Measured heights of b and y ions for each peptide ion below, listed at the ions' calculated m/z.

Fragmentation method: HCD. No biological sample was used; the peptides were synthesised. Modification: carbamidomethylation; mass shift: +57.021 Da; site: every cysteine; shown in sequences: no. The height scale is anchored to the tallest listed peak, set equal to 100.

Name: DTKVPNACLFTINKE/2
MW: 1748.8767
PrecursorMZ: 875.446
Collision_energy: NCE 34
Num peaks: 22
148.06 6 y1
217.08 7 b2
276.16 19 y2
345.18 34 b3
390.20 18 y3
444.25 100 b4
503.28 5 y4
541.30 2 b5
604.33 14 y5
624.31 1 b11++
653.83 6 y11++
726.38 3 b7
751.40 13 y6
817.93 4 y14++
864.48 5 y7
886.41 2 b8
1024.51 4 y8
1095.55 4 y9
1209.59 3 y10
1247.61 2 b11
1306.65 49 y11
1405.71 4 y12

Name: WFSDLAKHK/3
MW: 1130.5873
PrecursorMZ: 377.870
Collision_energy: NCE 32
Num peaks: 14
147.11 28 y1
242.16 6 y4++
284.17 100 y2
298.70 19 y5++
334.15 3 b2
356.21 10 y6++
399.73 22 y7++
412.27 28 y3
421.19 1 b3
473.26 11 y8++
483.30 63 y4
596.39 22 y5
711.41 23 y6
798.45 29 y7

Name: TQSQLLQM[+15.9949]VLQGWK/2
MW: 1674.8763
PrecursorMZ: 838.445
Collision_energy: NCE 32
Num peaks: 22
147.11 21 y1
230.11 100 b2
317.15 20 b3
333.19 12 y2
390.21 54 y3
445.20 20 b4
503.26 1 y8++
518.27 39 y4
558.29 20 b5
631.36 43 y5
671.37 10 b6
730.42 29 y6
799.43 4 b7
877.46 35 y7
946.47 4 b8
1005.52 51 y8
1045.53 2 b9
1118.60 57 y9
1231.69 32 y10
1343.70 1 b12
1359.75 9 y11
1446.78 33 y12

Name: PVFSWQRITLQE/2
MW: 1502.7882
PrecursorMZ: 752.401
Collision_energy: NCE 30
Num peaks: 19
148.06 3 y1
197.13 100 b2
276.12 26 y2
344.20 28 b3
389.20 11 y3
431.23 13 b4
451.24 9 b7++
507.78 7 b8++
558.30 26 b9++
759.44 13 y6
887.49 26 y7
901.47 14 b7
1014.55 15 b8
1073.57 33 y8
1115.60 18 b9
1160.61 60 y9
1228.68 30 b10
1307.67 90 y10
1406.74 13 y11

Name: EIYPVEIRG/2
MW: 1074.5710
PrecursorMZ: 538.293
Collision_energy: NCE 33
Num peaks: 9
232.14 2 y2
243.13 18 b2
335.70 43 y6++
345.22 12 y3
417.23 9 y7++
474.27 19 y4
573.34 20 y5
670.39 100 y6
833.45 34 y7

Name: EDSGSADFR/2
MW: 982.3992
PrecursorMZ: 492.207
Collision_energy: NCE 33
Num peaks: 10
175.12 21 y1
245.08 9 b2
298.15 4 y5++
322.19 100 y2
437.21 24 y3
508.25 28 y4
595.28 36 y5
652.30 37 y6
739.34 42 y7
854.36 8 y8

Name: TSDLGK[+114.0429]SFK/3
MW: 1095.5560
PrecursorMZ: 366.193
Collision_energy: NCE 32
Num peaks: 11
147.11 49 y1
189.09 24 b2
294.18 29 y2
304.11 21 b3
312.18 14 y4++
381.21 77 y3
397.23 3 y6++
623.35 100 y4
680.37 71 y5
793.46 15 y6
908.48 3 y7

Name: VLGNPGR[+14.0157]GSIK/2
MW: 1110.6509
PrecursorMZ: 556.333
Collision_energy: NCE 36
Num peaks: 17
147.11 12 y1
213.16 33 b2
260.20 2 y2
270.18 10 b3
364.72 24 y7++
384.22 3 b4
404.25 4 y4
421.75 11 y8++
450.26 21 y9++
506.80 28 y10++
631.39 5 y6
728.44 74 y7
842.48 12 y8
852.47 5 b9
899.51 100 y9
965.55 5 b10
1012.59 13 y10

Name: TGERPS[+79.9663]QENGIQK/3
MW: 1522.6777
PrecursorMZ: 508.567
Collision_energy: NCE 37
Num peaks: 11
147.11 100 y1
159.08 65 b2
222.61 10 b4++
275.17 72 y2
288.12 9 b3
444.22 52 b4
445.28 76 y4
559.32 24 y5
688.36 21 y6
711.82 11 y12++
836.33 8 b7

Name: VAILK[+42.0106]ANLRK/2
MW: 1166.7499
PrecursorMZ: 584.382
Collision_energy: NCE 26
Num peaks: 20
147.11 14 y1
171.11 27 b2
284.20 40 b3
303.21 8 y2
386.25 8 y6++
397.28 13 b4
416.30 2 y3
442.79 38 y7++
499.33 100 y8++
511.33 3 b9++
530.34 14 y4
534.85 39 y9++
567.39 7 b5
601.38 54 y5
638.42 3 b6
771.48 59 y6
884.57 60 y7
997.65 23 y8
1021.65 7 b9
1068.69 3 y9

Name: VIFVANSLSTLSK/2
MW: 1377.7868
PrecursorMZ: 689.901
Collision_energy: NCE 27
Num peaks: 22
147.11 3 y1
213.16 63 b2
234.14 8 y2
347.23 3 y3
360.23 52 b3
448.28 7 y4
459.30 12 b4
460.76 1 y9++
510.29 2 y10++
530.33 5 b5
535.31 13 y5
583.82 20 y11++
640.37 3 y12++
644.38 2 b6
648.39 9 y6
731.41 1 b7
735.42 16 y7
849.47 42 y8
920.50 100 y9
1019.57 43 y10
1166.64 87 y11
1279.73 2 y12

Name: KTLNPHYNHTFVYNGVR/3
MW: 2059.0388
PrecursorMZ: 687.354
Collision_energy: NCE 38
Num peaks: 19
175.12 42 y1
230.15 5 b2
274.19 3 y2
331.21 6 y3
445.25 10 y4
553.28 3 b9++
603.80 5 y10++
608.32 55 y5
677.34 3 b11++
685.34 3 y11++
707.38 48 y6
753.87 25 y12++
802.39 33 y13++
854.45 100 y7
955.50 78 y8
968.49 12 b8
1092.56 27 y9
1206.60 32 y10
1369.66 32 y11